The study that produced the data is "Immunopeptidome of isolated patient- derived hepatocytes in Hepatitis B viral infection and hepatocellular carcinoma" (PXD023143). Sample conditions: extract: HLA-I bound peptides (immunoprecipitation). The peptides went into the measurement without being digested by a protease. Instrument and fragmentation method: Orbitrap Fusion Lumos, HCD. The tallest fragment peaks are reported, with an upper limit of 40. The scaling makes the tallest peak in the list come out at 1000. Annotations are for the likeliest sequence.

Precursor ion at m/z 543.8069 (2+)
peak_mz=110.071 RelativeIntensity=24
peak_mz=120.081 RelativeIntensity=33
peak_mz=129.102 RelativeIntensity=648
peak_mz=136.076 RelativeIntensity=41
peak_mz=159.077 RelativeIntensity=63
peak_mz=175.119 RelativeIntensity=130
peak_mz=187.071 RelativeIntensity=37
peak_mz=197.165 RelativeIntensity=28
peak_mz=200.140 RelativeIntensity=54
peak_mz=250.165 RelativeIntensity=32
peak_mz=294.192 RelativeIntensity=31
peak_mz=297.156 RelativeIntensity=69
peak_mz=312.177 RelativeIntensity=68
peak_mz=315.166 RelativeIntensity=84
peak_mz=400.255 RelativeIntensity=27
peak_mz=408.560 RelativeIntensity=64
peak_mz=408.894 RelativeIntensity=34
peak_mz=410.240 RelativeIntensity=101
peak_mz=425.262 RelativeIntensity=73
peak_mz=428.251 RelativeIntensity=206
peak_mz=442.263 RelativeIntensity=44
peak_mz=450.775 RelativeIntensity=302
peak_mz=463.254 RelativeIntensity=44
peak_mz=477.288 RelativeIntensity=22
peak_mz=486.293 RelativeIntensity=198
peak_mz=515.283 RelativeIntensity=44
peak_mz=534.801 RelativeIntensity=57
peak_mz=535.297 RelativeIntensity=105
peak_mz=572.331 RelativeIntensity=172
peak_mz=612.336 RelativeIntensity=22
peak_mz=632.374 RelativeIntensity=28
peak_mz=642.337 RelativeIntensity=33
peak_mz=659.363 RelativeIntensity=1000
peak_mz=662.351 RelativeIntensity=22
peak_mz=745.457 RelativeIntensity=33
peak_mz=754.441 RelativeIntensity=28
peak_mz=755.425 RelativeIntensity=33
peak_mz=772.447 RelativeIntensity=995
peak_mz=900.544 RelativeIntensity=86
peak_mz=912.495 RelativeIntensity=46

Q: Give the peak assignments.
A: 659.36 (y5) | 772.45 (y6) | 450.78 (y7++) | 428.25 (b4) | 486.29 (y8++) | 572.33 (y4) | 175.12 (y1) | 535.30 (precursor-NH3++) | 410.24 (b4-H2O) | 900.54 (y7) | 315.17 (b3) | 425.26 (y3) | 297.16 (b3-H2O) | 312.18 (y2) | 159.08 (a2) | 534.80 (precursor-H2O++) | 200.14 (internal AK) | 912.50 (b8) | 515.28 (b5) | 442.26 (y7-NH3++) | 187.07 (b2) | 755.43 (y6-NH3) | 642.34 (y5-NH3) | 120.08 (imm(F)) | 754.44 (y6-H2O) | 400.26 (a4) | 110.07 (imm(H)) | 662.35 (b6) | 477.29 (y8-H2O++)

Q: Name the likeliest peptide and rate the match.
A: DAKLSFIHR [firm, 99%]